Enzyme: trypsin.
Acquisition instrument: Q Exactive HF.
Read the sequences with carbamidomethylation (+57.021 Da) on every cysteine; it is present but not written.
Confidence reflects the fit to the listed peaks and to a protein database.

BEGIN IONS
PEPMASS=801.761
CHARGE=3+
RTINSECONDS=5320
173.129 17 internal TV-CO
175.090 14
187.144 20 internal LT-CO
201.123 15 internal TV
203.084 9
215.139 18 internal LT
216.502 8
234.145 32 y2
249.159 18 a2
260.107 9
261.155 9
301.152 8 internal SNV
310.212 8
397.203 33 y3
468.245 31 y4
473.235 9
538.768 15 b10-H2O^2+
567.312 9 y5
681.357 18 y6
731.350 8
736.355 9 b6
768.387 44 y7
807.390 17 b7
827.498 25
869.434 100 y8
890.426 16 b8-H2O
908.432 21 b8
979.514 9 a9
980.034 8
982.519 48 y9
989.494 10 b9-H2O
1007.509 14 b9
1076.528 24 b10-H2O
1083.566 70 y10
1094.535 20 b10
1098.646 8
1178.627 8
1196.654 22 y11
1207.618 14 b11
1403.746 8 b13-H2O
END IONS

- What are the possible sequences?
  LYKDSEATVSLLTITSNVAYSK [very strong, 99%]

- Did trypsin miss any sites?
  1 altogether: after K3.

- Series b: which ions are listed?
  b6, b7, b8, b9, b10 and b11.